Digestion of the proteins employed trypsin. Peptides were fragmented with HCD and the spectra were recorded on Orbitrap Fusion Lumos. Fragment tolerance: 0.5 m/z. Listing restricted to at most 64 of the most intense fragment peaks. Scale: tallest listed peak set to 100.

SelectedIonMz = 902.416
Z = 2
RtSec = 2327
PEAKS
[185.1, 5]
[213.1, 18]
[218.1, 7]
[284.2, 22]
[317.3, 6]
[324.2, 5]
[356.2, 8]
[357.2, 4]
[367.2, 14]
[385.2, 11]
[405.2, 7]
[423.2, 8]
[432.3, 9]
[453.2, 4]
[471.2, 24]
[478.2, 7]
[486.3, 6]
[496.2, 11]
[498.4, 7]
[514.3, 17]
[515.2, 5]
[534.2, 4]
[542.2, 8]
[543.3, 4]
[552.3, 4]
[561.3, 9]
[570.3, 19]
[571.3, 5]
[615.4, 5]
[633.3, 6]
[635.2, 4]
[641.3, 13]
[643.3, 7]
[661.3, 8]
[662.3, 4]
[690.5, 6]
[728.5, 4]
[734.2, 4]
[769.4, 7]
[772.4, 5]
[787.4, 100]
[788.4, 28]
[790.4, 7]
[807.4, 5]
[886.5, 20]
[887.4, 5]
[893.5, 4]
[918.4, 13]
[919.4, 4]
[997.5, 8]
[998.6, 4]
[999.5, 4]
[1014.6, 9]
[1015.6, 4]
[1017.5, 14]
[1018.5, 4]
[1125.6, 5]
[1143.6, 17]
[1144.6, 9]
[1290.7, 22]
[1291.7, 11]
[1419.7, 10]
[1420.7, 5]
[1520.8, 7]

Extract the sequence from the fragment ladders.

For the precursor at m/z 902.416 in charge state 2+, the neutral mass is 1802.817 Da.

Start at 19.018 (water plus a proton) and follow the y series from the C-terminus:
y2 218.1: +199.1 = possibly A + K/Q
y3 317.3: +99.2 = V
y4 432.3: +115.0 = D
y5 561.3: +129.0 = E
y6 690.5: +129.2 = E
y7 787.4: +96.9 = P
y8 886.5: +99.1 = V
y9 1014.6: +128.1 = K/Q
y10 1143.6: +129.0 = E
y11 1290.7: +147.1 = F
y12 1419.7: +129.0 = E
y13 1520.8: +101.1 = T
Last y ion to MH+: 283.0 = possibly P + W

b-ion ladder, read starting at the N-terminus, from a single proton (1.007):
b2 213.1: +212.1 = possibly D + P, or L/I + V
b3 284.2: +71.1 = A
b4 385.2: +101.0 = T
b5 514.3: +129.1 = E
b6 661.3: +147.0 = F
b7 790.4: +129.1 = E
b8 918.4: +128.0 = K/Q
b9 1017.5: +99.1 = V

These singly charged ions give only part of the sequence: [212.1 Da]ATEFE(K/Q)VPEEDV[199.1 Da].

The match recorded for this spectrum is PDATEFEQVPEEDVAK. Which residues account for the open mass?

212.1 = PD (calculated 212.080)
199.1 = AK (calculated 199.132)
Whole peptide: calculated 1802.821 Da, measured 1802.817.

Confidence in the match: 99%
Peaks accounted for: 218.1 = y2+; 317.3 = y3+; 432.3 = y4+; 561.3 = y5+; 690.5 = y6+; 787.4 = y7+; 886.5 = y8+; 1014.6 = y9+; 1143.6 = y10+; 1290.7 = y11+; 1419.7 = y12+; 1520.8 = y13+; 213.1 = b2+; 284.2 = b3+; 385.2 = b4+; 514.3 = b5+; 661.3 = b6+; 790.4 = b7+; 918.4 = b8+; 1017.5 = b9+; 769.4 = y7-H2O+; 997.5 = y9-NH3+; 1125.6 = y10-H2O+; 367.2 = b4-H2O+; 496.2 = b5-H2O+; 643.3 = b6-H2O+; 772.4 = b7-H2O+; 185.1 = a2+; 486.3 = a5+; 633.3 = a6+; 893.5 = precursor-H2O++; 515.2 = b5+ iso1; 662.3 = b6+ iso1; 788.4 = y7+ iso1; 887.4 = y8+ iso1; 919.4 = b8+ iso1; 998.6 = y9-NH3+ iso1; 1015.6 = y9+ iso1; 1018.5 = b9+ iso1; 1144.6 = y10+ iso1; 1291.7 = y11+ iso1; 1420.7 = y12+ iso1